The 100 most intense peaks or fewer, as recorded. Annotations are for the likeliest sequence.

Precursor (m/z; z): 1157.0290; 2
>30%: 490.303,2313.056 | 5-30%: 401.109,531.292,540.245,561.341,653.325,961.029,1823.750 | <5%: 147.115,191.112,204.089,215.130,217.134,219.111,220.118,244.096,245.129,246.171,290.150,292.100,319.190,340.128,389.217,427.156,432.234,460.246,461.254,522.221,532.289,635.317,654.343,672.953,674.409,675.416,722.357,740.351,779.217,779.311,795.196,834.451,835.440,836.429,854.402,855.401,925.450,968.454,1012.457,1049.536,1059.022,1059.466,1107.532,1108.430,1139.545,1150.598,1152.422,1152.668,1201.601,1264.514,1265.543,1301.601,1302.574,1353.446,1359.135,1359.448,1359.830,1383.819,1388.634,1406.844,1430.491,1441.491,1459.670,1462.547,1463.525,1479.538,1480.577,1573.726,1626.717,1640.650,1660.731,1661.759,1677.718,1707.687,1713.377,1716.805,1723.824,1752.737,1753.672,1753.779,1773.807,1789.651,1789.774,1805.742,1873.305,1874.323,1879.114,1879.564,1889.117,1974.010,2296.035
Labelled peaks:
y1 147.115
PF-CO internal 217.134
PF internal 245.129
b3 340.128
b4 427.156
y4 490.303
b5-H2O 522.221
b5 540.245
y5 561.341
b6-H2O 635.317
b6 653.325
b7-H2O 722.357
b7 740.351
y7 834.451
b8 854.402
b8 iso1 855.401
b9 925.450
b10 1012.457
y9 1049.536
y10 1150.598
b12 1264.514
y11 1301.601
y12 1388.634
y13 1459.670
y14 1573.726
y15 1660.731
b16 1752.737
y16 1773.807
b17-H2O 1805.742
b17 1823.750
precursor 2313.056
Top candidate: HSDSIISNASC(+47.98)TTNC(+57.02)LAPFVK - high, 90%
PTMs: trioxidation on C11 and carbamidomethylation on C15; Elemental formula: C95H153N27O36S2; Calculated monoisotopic mass: 2312.0413 Da; Error: +0.9 ppm; Measured neutral mass: 2312.043 Da; Order not fixed by the main ion series: H1-D3, T13-N14, C15-L16, P18-V20

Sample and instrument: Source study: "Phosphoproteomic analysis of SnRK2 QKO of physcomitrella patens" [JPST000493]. The sample: organism: Physcomitrella patens. Protease: trypsin. The data come from TripleTOF 5600.